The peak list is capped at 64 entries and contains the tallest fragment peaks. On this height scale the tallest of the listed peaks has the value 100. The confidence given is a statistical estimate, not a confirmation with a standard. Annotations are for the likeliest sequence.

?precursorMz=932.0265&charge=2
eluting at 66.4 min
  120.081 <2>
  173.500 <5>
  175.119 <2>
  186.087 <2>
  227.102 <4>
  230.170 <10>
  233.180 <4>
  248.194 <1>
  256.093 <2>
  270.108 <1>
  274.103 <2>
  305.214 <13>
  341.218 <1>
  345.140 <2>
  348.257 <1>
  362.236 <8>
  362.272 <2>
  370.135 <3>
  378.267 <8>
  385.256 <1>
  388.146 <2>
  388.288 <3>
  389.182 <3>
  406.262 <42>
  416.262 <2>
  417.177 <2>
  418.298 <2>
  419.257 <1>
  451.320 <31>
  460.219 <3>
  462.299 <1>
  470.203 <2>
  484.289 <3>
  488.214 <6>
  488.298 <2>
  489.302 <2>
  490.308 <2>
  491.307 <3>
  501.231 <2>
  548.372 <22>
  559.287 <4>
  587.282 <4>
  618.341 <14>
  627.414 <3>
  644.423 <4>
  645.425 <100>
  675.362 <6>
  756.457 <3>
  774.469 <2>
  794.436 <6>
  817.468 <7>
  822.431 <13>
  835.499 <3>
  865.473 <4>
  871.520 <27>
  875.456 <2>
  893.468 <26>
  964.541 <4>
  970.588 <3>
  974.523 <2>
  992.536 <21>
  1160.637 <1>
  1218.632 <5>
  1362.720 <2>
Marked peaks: [(451.320, "y(1) +K(tmtpro)"), (548.372, "y(2) +P"), (645.425, "y(3) +P"), (774.469, "y(4) +E"), (871.520, "y(5) +P"), (970.588, "y(6) +V"), (406.262, "b(1) +(tmtpro)-T"), (618.341, "b(3) +PD"), (675.362, "b(4) +G"), (822.431, "b(5) +F"), (893.468, "b(6) +A"), (992.536, "b(7) +V"), (1218.632, "b(9) +PE"), (627.414, "y(3)-H2O"), (756.457, "y(4)-H2O"), (875.456, "b(6)-H2O"), (974.523, "b(7)-H2O"), (378.267, "a(1)"), (794.436, "a(5)"), (865.473, "a(6)"), (964.541, "a(7)"), (227.102, "int. PE"), (270.108, "int. PDG"), (417.177, "int. PDGF"), (488.214, "int. PDGFA"), (587.282, "int. PDGFAV"), (120.081, "imm F"), (305.214, "whole tag")]
Ranking:
1) (tmtpro)-TPDGFAVPEPPK(tmtpro) | secure
Molecular formula: C74[13C]14H137N15[15N]4O24
Intensity explained: 79%
Bond coverage: 10 of 11
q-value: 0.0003
Protein: ATP-dependent RNA helicase DDX42 (Ddx42, A0A8I5ZLP6)
Order taken from the database: P2-D3

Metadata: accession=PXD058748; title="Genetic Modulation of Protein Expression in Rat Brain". Material from Rattus norvegicus was analysed. Conditions of this sample: material: whole brain. Protease: trypsin. The instrument was Orbitrap Fusion, and the fragmentation method was HCD.